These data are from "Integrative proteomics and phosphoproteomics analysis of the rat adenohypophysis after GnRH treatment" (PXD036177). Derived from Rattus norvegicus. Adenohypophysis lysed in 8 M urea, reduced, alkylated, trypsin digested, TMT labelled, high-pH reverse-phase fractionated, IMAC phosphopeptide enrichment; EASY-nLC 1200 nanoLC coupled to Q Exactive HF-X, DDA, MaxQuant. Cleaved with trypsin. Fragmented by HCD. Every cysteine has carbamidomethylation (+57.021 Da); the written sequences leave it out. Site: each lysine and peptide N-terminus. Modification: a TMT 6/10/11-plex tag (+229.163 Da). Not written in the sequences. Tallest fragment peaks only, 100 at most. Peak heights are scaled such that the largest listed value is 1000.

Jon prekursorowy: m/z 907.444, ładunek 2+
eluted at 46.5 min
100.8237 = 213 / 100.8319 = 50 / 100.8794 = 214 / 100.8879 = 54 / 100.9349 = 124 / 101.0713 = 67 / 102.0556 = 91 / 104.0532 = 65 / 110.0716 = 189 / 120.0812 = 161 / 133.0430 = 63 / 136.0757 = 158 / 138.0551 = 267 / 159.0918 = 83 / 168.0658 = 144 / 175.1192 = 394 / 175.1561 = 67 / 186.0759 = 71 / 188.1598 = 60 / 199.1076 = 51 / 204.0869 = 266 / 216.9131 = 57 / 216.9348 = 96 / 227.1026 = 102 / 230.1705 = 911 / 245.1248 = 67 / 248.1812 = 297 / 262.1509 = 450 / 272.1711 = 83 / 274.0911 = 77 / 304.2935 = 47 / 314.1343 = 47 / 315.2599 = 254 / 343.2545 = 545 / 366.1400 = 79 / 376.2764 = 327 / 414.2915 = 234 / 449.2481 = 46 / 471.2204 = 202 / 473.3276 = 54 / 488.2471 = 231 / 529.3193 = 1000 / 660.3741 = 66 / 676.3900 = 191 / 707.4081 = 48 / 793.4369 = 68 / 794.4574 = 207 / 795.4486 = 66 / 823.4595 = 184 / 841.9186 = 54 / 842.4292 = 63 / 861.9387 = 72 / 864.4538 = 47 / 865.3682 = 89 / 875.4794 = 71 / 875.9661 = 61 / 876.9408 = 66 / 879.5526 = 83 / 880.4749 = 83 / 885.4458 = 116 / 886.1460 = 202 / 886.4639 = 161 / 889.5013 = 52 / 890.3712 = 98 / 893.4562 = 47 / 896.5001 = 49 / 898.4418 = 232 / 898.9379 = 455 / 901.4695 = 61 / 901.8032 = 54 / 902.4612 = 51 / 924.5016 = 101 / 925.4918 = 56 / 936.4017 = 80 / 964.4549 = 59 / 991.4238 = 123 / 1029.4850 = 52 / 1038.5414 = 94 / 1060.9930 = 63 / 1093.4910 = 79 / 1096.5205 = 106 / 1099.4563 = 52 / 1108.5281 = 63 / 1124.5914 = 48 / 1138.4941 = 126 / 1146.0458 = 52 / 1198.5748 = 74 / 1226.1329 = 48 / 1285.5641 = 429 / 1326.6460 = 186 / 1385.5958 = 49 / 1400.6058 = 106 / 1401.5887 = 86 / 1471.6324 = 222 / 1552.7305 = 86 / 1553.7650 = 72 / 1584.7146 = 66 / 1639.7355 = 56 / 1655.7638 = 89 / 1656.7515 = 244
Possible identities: {"LADFFTNCQPESR": "firm, 99%"}
Molecular formula: C76[13C]4H121N20[15N]O25S; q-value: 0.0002; Species: Rattus norvegicus; Order taken from the database: P10-E11
Ions assigned: 529.3193 [b3+]; 230.1705 [tag ion]; 343.2545 [b1+]; 898.9379 [prec-NH3++]; 262.1509 [y2+]; 1285.5641 [y10+]; 175.1192 [y1+]; 315.2599 [a1+]; 414.2915 [b2+]; 898.4418 [prec-H2O++]; 488.2471 [y4+]; 1471.6324 [y12+]; 471.2204 [y4-NH3+]; 676.3900 [b4+]; 1326.6460 [b9+]; 823.4595 [b5+]; 120.0812 [imm F]; 1138.4941 [y9+]; 991.4238 [y8+]; 1400.6058 [y11+]; 227.1026 [int PE]; 924.5016 [b6+]; 890.3712 [y7+]; 1038.5414 [b7+]; 102.0556 [imm E]; 1552.7305 [b11+]; 1198.5748 [b8+]; 101.0713 [imm Q]; 245.1248 [y2-NH3+]; 133.0430 [imm C(cam)]; 199.1076 [int PE-CO]; 314.1343 [int PES]